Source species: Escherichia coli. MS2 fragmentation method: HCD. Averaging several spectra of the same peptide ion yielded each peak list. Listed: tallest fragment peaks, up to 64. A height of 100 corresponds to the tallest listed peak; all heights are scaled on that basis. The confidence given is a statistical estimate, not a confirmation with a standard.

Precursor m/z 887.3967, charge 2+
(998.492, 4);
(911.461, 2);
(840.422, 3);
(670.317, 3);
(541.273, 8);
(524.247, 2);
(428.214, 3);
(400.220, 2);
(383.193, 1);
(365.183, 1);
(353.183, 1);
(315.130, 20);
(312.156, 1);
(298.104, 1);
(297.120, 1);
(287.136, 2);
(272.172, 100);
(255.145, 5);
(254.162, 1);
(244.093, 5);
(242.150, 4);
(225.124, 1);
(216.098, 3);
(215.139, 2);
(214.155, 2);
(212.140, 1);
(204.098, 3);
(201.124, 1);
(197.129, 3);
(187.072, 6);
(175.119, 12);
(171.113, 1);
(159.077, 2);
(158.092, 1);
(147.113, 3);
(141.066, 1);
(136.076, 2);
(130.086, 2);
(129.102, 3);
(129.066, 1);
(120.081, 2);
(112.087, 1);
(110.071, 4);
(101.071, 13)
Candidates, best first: {"ADQM(ox)QWSAGIEPGDPR": 0.85, "ADQMQW(ox)SAGIEPGDPR": 0.10}
The site of the modification is ambiguous.
Elemental formula: C74H112N22O27S | Explained intensity: 84% | Residues whose order the peaks leave open: A1-D2, M4-W6, G9-I10, P12-D14
Fragment matches, taking the likeliest candidate: 272.17: y2+, 315.13: b3+, 101.07: Q immonium, 175.12: y1+, 541.27: y5+, 187.07: b2+, 244.09: int DQ, 255.15: y2-NH3+, 998.49: y10+, 242.15: int AGI, 216.10: int SAG, 840.42: y8+, 670.32: y6+, 159.08: a2+, 287.14: a3+, 911.46: y9+, 524.25: y5-NH3+, 254.16: y2-H2O+, 158.09: y1-NH3+, 297.12: b3-H2O+, 171.11: int GI, 298.10: b3-NH3+, 112.09: R-NH3 immonium, 129.07: int AG